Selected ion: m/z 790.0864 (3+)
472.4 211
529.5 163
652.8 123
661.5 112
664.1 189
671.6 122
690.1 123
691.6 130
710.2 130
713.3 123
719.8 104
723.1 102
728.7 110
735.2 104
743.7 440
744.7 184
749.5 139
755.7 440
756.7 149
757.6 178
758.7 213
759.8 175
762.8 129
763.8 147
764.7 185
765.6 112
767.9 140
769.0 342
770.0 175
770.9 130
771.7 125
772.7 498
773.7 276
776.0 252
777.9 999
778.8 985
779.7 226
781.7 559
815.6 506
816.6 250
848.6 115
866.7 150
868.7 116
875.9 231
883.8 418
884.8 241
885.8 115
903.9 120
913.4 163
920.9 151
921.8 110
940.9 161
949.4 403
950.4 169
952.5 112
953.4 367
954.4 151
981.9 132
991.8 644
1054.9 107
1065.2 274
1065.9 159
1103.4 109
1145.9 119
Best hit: RWADILKPGSVNTDPVFPNNK
Confidence: 0.90
Elemental formula: C107H166N30O31
Monoisotopic mass: 2367.2335 Da
Matched intensity: 34%
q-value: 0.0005
Order taken from the database: R1-D4, P8-V11, N12-D14, P15-V16, P18-N19, N20-K21
Interpreted peaks: y4 = 472.4, b4 = 529.5, y14++ = 743.7, b6 = 755.7, b6 13C = 756.7, b14++ = 777.9, y7 = 815.6, y7 13C = 816.6, b7-NH3 or b16-H2O++ = 866.7, b16++ = 875.9, b7 = 883.8, b7 13C = 884.8, y17++ = 920.9, b17++ = 949.4, b19++ = 1054.9, y10 = 1145.9

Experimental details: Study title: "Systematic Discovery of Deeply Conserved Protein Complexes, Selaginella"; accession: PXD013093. Sampled organism(s): Selaginella moellendorffii. Experimental condition: run type: fraction series; material: green tissue; extract: native protein extract, size exclusion chromatography; fraction: SEC fraction 20. The peptides come from proteins digested with trypsin. Which instrument? Orbitrap Fusion Lumos. Fragment tolerance: 0.5 m/z.